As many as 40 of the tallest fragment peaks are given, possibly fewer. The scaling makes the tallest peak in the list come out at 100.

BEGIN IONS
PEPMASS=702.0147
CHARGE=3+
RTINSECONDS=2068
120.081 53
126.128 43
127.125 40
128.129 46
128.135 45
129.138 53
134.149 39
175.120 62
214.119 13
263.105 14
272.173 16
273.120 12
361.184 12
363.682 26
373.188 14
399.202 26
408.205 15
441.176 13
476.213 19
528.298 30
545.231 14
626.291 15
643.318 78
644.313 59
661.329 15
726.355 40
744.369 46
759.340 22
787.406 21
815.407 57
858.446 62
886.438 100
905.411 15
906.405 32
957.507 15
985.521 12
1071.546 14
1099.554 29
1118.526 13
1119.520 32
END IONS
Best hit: RGTGGVDTAAVGGVFDVSN[-17.0265]ADR
Reliability: possible, 40%
Peak identities: [(886.438, "b10"), (643.318, "b7"), (858.446, "a10"), (175.120, "y1"), (815.407, "b9"), (120.081, "F immonium"), (744.369, "b8"), (726.355, "b8-H2O"), (906.405, "y8"), (1119.520, "y11"), (528.298, "b6"), (1099.554, "b13"), (399.202, "b9-H2O++"), (363.682, "b8-H2O++"), (759.340, "y7"), (787.406, "a9"), (626.291, "b7-NH3"), (408.205, "b9++"), (545.231, "y5"), (263.105, "int(FD)"), (214.119, "int(GGV)"), (441.176, "y4-NH3"), (361.184, "y3"), (273.120, "y5++"), (985.521, "b11")]

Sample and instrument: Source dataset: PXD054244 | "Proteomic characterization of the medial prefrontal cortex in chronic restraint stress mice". The sample comes from Mus musculus. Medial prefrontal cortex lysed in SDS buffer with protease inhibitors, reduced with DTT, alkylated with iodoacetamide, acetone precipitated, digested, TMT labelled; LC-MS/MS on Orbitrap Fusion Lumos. The sample: material: medial prefrontal cortex. Cleaved with trypsin. Which instrument? Orbitrap Fusion Lumos.